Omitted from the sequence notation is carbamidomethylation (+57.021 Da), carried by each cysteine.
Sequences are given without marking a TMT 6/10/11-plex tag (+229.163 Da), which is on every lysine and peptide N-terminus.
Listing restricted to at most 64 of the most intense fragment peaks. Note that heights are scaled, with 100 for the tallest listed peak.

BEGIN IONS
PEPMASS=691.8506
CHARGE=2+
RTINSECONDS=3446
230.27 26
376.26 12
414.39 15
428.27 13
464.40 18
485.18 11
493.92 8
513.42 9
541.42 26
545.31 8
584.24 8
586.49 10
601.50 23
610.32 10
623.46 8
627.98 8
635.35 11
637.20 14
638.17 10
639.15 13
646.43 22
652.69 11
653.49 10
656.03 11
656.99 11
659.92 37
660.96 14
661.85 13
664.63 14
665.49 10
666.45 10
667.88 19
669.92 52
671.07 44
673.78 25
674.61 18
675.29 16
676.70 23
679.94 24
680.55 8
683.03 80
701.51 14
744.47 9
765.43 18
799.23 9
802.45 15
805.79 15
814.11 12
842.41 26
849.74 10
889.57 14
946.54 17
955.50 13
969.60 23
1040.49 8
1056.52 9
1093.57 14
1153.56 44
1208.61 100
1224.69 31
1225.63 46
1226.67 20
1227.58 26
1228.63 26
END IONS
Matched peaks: [(842.41, "y7"), (955.50, "y8 +L"), (1056.52, "y9 +T"), (428.27, "b2 +PT"), (541.42, "b3 +L"), (701.51, "b4 +C"), (802.45, "b5 +T"), (889.57, "b6 +S"), (946.54, "b7 +G"), (1093.57, "b8 +F"), (1208.61, "b9 +D"), (513.42, "a3"), (683.03, "p-18^2+")]
Proposed peptide: PTLCTSGFDR, confident, 99%
Modifications: only the fixed ones
Share of listed intensity explained: 28%
Bond coverage: 9 of 9
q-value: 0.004
Protein match: Calcineurin-binding protein cabin-1 (CABIN1, Q9Y6J0)
Organism: Homo sapiens
Order not fixed by the main ion series: none

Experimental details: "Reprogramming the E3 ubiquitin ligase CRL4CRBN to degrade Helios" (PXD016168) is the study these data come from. In terms of species, the sample is from Homo sapiens. Digested with trypsin. Fragmentation by CID; spectra measured on Orbitrap Fusion Lumos. Fragment tolerance: 0.5 m/z.